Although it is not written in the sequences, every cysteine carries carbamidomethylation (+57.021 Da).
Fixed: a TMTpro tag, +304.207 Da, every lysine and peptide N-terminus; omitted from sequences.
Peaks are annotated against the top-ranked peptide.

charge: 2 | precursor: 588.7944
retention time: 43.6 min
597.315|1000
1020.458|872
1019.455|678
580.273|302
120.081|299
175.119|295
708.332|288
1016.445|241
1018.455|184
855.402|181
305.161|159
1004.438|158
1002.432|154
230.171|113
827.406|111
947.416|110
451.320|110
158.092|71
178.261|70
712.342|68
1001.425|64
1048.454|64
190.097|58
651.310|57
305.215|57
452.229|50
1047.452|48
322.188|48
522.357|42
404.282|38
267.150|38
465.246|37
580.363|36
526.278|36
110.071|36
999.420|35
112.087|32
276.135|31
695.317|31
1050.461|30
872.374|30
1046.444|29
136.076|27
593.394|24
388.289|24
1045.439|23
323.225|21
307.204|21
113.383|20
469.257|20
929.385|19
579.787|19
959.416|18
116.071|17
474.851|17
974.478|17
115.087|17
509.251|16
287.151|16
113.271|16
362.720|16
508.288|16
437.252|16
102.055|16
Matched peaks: y(1) (175.119); y(2) (322.188); y(3) (469.257); y(4) (526.278); y(5) (597.315); y(6) (712.342); b(1) (465.246); b(2) (580.273); b(3) (651.310); b(4) (708.332); b(5) (855.402); y(1)-NH3 (158.092); y(2)-NH3 (305.161); y(3)-NH3 (452.229); y(4)-NH3 (509.251); y(6)-NH3 (695.317); a(1) (437.252); a(5) (827.406); prec-H2O²⁺ (579.787); AGF internal (276.135); Imm-R-NH3 (112.087); Imm-F (120.081); tag ion (305.215)
Interpretation: CDAGFFR
Estimated confidence: near certain
PTMs: only the fixed ones; Chemical formula: C46[13C]7H78N12[15N]2O14S; Calculated monoisotopic mass: 1175.5718 Da; Error: +2.1 ppm; Intensity explained: 47%; Protein match: Laminin subunit alpha-4 (Lama4, P97927); Measured neutral mass: 1175.574 Da; Order not fixed by the main ion series: none

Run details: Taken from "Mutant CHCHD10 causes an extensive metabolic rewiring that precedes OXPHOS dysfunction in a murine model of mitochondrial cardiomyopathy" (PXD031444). organism=Mus musculus. The sample: material: heart. The enzyme used for digestion was trypsin. Spectra were acquired by HCD fragmentation; the instrument was Orbitrap Fusion Lumos.